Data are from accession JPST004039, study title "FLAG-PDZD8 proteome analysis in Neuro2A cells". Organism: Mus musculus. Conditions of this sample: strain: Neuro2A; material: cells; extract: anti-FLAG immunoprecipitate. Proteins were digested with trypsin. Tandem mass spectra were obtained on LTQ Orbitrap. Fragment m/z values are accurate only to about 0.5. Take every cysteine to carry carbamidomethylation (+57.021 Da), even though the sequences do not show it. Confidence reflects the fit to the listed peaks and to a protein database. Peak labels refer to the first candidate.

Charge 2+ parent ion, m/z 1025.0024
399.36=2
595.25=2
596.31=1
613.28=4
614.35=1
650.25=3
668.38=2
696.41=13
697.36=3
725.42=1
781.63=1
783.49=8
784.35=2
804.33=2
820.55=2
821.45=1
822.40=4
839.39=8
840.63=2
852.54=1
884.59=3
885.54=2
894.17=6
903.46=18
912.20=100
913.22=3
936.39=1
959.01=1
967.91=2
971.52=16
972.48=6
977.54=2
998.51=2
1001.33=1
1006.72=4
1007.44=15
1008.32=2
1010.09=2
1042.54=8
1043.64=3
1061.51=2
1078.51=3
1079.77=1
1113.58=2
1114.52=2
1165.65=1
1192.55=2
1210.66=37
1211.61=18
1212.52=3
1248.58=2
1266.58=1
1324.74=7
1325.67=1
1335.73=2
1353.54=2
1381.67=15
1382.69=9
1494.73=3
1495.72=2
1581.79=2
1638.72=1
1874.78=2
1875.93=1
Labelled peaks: 912.20 y19++ | 1210.66 y12+ | 1211.61 y12+ isotope | 971.52 y9+ | 1381.67 y14+ | 1007.44 b11+ | 696.41 y6+ | 1382.69 y14+ isotope | 783.49 y7+ | 1042.54 y10+ | 839.39 b9+ | 1324.74 y13+ | 972.48 y9+ isotope | 822.40 b9-NH3+ | 650.25 b7-H2O+ | 1078.51 b12+ | 1043.64 y10+ isotope | 1494.73 y15+ | 884.59 y8+ | 1353.54 b15+ | 399.36 y3+ | 1874.78 b20+ | 1008.32 b11+ isotope | 784.35 y7+ isotope | 668.38 b7+ | 1495.72 y15+ isotope | 1248.58 b14-H2O+ | 1875.93 b20+ isotope | 1266.58 b14+
Peptide: PEPSGSIGNPAASTSPSLSHR [confident]
Chemical formula: C85H137N27O32 | Precursor error: -1.0 ppm | Share of listed intensity explained: 78% | Protein: Microtubule-associated protein 1B (Map1b, P14873) | Location: 11-31